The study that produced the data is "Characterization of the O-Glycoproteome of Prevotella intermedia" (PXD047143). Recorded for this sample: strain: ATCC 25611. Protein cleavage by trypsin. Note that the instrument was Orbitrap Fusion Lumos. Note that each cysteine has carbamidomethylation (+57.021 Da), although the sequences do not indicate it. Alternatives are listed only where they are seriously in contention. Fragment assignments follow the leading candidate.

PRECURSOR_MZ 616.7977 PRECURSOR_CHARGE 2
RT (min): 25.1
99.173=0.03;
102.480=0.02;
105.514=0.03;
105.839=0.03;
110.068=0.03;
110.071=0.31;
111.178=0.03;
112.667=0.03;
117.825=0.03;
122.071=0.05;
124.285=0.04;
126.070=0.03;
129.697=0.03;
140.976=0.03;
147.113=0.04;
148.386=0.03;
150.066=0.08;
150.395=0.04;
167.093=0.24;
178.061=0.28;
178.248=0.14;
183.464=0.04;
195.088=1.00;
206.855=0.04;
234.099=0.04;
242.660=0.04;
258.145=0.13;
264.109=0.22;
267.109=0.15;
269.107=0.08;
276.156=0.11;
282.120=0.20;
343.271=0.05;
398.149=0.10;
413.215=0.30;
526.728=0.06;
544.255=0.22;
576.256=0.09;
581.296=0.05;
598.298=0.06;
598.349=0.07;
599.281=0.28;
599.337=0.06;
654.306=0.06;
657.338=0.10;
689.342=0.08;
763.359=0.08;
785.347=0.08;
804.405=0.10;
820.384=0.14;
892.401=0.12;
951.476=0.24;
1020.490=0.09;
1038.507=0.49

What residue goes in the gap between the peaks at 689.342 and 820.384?
They sit 131.042 apart, and that matches methionine (M) (residue mass 131.040).

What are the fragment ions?
y1 (147.113) | y2 (276.156) | y3 (413.215) | y4 (544.255) | y5 (657.338) | y6 (804.405) | y7 (951.476) | y8 (1038.507) | b2 (195.088) | b3 (282.120) | b5 (576.256) | b6 (689.342) | b7 (820.384) | y2-H2O (258.145) | y8-H2O (1020.490) | b3-H2O (264.109) | a2 (167.093) | int HE (267.109) | int MH (269.107) | int MHE (398.149) | H immonium (110.071)

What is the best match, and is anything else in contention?
1. GHSFFIMHEK - 0.99

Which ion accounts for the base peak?
The peak at m/z 195.088 is the ion b2, which here means the first 2 residues (GH), charge 1+.